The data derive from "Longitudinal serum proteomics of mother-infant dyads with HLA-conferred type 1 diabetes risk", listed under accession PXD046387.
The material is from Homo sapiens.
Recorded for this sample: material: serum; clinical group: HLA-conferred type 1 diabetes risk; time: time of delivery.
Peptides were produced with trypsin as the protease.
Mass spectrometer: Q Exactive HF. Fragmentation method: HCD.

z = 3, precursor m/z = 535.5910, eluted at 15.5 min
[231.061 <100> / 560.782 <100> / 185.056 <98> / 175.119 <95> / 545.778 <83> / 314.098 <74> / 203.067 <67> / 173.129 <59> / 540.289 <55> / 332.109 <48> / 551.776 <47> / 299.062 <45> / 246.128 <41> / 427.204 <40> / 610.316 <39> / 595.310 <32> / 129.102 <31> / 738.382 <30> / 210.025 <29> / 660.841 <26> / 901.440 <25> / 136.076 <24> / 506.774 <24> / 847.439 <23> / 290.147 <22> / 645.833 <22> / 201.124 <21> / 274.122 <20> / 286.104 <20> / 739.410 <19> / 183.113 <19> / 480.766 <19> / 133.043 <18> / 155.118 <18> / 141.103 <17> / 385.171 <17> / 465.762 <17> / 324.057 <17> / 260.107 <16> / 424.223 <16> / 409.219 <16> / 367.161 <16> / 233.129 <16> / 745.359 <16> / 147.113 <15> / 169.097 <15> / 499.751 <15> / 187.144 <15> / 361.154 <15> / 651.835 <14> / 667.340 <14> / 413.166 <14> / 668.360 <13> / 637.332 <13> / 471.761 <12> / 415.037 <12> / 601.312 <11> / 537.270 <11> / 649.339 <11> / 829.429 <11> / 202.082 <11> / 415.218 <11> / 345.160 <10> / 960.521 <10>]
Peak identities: -
Call: unknown